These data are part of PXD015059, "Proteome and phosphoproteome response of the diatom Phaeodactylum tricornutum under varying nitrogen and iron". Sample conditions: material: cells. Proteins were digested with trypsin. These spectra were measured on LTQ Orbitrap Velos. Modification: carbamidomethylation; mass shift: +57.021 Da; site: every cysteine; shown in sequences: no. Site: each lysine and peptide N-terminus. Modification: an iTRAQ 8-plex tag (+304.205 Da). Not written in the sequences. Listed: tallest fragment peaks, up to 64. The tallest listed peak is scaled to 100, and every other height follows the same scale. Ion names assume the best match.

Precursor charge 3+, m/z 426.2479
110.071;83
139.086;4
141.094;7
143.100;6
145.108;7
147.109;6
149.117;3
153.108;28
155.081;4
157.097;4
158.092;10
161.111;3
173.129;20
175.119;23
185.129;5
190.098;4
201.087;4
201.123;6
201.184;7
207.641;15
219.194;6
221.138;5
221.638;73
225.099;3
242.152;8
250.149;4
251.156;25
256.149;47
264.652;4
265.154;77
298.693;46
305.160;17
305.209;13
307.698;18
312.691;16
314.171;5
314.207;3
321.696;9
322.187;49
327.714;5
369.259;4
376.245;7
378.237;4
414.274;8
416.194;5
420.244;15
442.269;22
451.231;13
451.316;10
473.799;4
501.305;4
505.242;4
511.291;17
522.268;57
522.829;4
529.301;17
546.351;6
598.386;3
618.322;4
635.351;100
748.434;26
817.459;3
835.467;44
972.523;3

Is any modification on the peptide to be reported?
Negative.

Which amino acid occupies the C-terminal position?
R = arginine.

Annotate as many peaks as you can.
110.07,Imm-H
158.09,y1-NH3
173.13,SI-CO internal
175.12,y1
185.13,LA internal
201.09,AE internal
201.12,SI internal
221.64,b1^2+
250.15,y6^3+
256.15,b2-H2O^2+
265.15,b2^2+
305.16,y2-NH3
312.69,b3-H2O^2+
314.17,LAE internal
314.21,SIL internal
321.70,b3^2+
322.19,y2
378.24,b4^2+
414.27,a1
420.24,precursor-H2O^3+
442.27,b1
451.23,y3
501.31,a2
505.24,y4-NH3
511.29,b2-H2O
522.27,y4
529.30,b2
618.32,y5-NH3
635.35,y5
748.43,y6
817.46,y7-H2O
835.47,y7

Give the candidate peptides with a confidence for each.
HSILAEFR (99%)